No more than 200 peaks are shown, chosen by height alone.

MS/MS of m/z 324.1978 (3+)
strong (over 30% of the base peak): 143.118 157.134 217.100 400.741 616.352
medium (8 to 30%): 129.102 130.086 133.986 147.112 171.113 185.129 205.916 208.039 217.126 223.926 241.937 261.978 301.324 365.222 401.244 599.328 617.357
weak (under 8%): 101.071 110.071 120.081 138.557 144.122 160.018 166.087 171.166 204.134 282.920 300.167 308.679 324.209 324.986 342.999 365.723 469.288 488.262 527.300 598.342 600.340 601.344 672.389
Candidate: GLALQRQGK
P(correct): 99%
Modified residues: none | Elemental formula: C41H75N15O12 | Calculated mass: 969.5720 Da | Precursor error: -0.4 ppm | Share of listed intensity explained: 62% | Backbone bonds with an ion: 5 of 8 | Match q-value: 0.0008 | Protein: Spectrin alpha chain, non-erythrocytic 1 (Sptan1, P16546) | Residues: 242-250 | Precursor neutral mass: 969.572 Da | Residues whose order the peaks leave open: G1-L2, Q5-Q7
Annotated peaks:
| m/z | ion |
|---|---|
| 143.118 | a2 |
| 157.134 | internal LA-CO |
| 400.741 | y7^2 |
| 616.352 | y5 |
| 365.222 | y6^2 |
| 401.244 | y7^2 isotope |
| 129.102 | y1-H2O |
| 171.113 | b2 |
| 130.086 | y1-NH3 |
| 599.328 | y5-NH3 |
| 617.357 | y5 isotope |
| 185.129 | internal LA |
| 147.112 | y1 |
| 365.723 | y6^2 isotope |
| 300.167 | y5-NH3^2 |
| 308.679 | y5^2 |
| 144.122 | a2 isotope |
| 469.288 | internal ALQR |
| 101.071 | immonium Q |
| 204.134 | y2 |

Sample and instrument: Organism of origin: Mus musculus. Sample details: strain: C57BL/10J; extract: SDS lysate, MED FASP LysC and trypsin digest. Peptides were generated by digestion with trypsin. These are HCD spectra acquired on Q Exactive HF.